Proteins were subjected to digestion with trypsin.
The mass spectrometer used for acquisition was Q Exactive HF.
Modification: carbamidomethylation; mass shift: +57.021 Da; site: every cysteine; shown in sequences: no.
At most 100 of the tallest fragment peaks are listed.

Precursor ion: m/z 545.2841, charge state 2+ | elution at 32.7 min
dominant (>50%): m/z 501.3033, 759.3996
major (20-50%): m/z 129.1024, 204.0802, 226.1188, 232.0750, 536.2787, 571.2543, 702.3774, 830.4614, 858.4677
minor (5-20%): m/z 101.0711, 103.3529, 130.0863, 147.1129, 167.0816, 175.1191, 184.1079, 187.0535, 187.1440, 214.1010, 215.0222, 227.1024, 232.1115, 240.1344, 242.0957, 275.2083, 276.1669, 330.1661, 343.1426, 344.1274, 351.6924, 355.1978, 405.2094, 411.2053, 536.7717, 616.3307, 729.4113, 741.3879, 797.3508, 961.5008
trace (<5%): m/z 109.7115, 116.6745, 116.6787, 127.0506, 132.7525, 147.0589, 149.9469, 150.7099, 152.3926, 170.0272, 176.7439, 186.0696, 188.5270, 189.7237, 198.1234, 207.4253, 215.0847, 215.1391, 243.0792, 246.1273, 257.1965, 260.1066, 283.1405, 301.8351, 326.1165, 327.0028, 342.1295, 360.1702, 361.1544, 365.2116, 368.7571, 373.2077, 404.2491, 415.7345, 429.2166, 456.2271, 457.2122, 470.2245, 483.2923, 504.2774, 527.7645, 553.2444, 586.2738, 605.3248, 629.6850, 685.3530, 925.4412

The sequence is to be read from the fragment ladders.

Charge 2+ and m/z 545.2841 put the neutral mass of the precursor at 1088.554 Da.

y ladder, starting at 19.018 for water plus a proton, read from the C-terminus:
y1 147.1129: +128.0951 = K
y2 275.2083: +128.0954 = K
y3 404.2491: +129.0408 = E
y4 501.3033: +97.0542 = P
y5 616.3307: +115.0274 = D
y6 729.4113: +113.0806 = L/I
y7 830.4614: +101.0501 = T
y8 961.5008: +131.0394 = M
Delta mass, final y ion to intact peptide (MH+): 128.06 = Q

b series, read from the N-terminus, beginning at a proton (1.007):
b2 260.1066: +259.0993 = a gap (could be C(+57.02) + V, or M + Q, in either order)
b3 361.1544: +101.0478 = T

The matched sequence, QMTIDPEKK, has a theoretical mass of 1088.554 Da. The steps do not tell L from I, so the letters chosen there are not shown by the ladders.

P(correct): 0.99
Peak identities: 147.11 (y1+) | 275.21 (y2+) | 404.25 (y3+) | 501.30 (y4+) | 616.33 (y5+) | 729.41 (y6+) | 365.21 (y6++) | 830.46 (y7+) | 415.73 (y7++) | 961.50 (y8+) | 260.11 (b2+) | 361.15 (b3+) | 129.10 (y1-H2O+) | 130.09 (y1-NH3+) | 257.20 (y2-H2O+) | 483.29 (y4-H2O+) | 242.10 (b2-H2O+) | 243.08 (b2-NH3+) | 343.14 (b3-H2O+) | 344.13 (b3-NH3+) | 456.23 (b4-H2O+) | 457.21 (b4-NH3+) | 571.25 (b5-H2O+) | 797.35 (b7-H2O+) | 925.44 (b8-H2O+) | 101.07 (a1+) | 232.11 (a2+) | 536.28 (parent-H2O++) | 536.77 (parent-NH3++) | 330.17 (int(TID)) | 342.13 (int(DPE)) | 355.20 (int(PEK)) | 470.22 (int(DPEK))